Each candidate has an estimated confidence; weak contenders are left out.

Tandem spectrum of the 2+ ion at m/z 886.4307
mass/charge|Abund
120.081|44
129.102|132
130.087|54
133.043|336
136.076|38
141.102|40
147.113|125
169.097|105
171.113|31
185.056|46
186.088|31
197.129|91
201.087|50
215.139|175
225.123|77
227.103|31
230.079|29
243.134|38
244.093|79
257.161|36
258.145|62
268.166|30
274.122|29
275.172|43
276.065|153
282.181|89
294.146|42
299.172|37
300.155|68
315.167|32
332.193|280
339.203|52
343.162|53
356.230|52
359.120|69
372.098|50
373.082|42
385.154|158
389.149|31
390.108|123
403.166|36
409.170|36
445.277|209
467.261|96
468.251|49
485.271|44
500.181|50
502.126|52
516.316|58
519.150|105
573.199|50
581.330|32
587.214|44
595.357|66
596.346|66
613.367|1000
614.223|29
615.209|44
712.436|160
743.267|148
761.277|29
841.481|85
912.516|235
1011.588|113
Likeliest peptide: ELC(cam)DNEVAEVPALGQK
Reliability: 0.99
Calculated mass: 1770.8458 Da | Measured neutral mass: 1770.847 Da
Fragment ions: 613.367 [y6] | 133.043 [C(cam) immonium] | 332.193 [y3] | 912.516 [y9] | 445.277 [y4] | 215.139 [a2] | 712.436 [y7] | 385.154 [b3-H2O] | 276.065 [int(C(cam)D)] | 743.267 [b6-H2O] | 129.102 [y1-H2O] | 147.113 [y1] | 390.108 [int(C(cam)DN)] | 1011.588 [y10] | 169.097 [int(PA)] | 519.150 [int(C(cam)DNE)] | 467.261 [int(PALGQ)] | 197.129 [int(VP)] | 282.181 [int(PAL)] | 841.481 [y8] | 244.093 [int(NE)] | 225.123 [b2-H2O] | 359.120 [int(DNE)] | 300.155 [int(EVA)] | 596.346 [y6-NH3] | 258.145 [y2-NH3] | 516.316 [y5] | 130.087 [y1-NH3] | 343.162 [int(NEV)] | 339.203 [int(PALG)] | 500.181 [b4-H2O] | 201.087 [int(AE)] | 615.209 [b5-NH3] | 275.172 [y2] | 141.102 [int(PA-CO)] | 243.134 [b2] | 299.172 [int(LGQ)] | 257.161 [y2-H2O] | 403.166 [b3] | 315.167 [y3-NH3] | 171.113 [int(VA)] | 186.088 [int(GQ)] | 389.149 [int(LC(cam)D)] | 268.166 [int(VPA)] | 761.277 [b6] | 614.223 [b5-H2O] | 274.122 [int(LC(cam))] | 230.079 [int(DN)]

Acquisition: Proteins were subjected to digestion with trypsin. Spectra were acquired by HCD fragmentation; the instrument was Q Exactive.